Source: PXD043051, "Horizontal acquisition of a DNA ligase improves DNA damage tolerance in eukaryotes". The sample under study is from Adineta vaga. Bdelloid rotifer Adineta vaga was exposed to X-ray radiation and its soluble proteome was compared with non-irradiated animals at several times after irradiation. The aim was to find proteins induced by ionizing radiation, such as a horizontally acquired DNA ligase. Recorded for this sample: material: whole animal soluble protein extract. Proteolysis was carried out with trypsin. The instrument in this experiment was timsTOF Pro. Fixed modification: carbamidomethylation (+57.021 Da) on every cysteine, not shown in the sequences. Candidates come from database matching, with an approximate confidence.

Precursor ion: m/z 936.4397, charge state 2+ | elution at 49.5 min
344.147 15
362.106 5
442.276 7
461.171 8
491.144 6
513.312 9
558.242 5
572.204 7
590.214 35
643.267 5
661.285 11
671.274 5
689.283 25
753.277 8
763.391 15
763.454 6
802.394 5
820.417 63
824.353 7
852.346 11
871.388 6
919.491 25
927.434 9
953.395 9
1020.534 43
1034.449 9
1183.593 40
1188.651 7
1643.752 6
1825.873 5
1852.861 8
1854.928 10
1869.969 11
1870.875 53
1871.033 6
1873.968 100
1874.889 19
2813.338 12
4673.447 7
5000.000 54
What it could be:
1) VEDMDVYTVGSNTNSLK, near certain, 99%
Modified residues: none; Theoretical neutral mass: 1870.8619 Da; Share of listed intensity explained: 50%; Neutral mass: 1870.865 Da
Marked peaks:
  344.147 b3
  461.171 internal DMDV
  491.144 internal EDMD
  572.204 b5-18
  590.214 b5
  661.285 a6
  671.274 b6-18
  689.283 b6
  763.391 y7
  820.417 y8
  824.353 a7
  852.346 b7
  919.491 y9
  927.434 prec-18^2+
  953.395 b8
  1020.534 y10
  1034.449 b9-18
  1183.593 y11
  1643.752 y15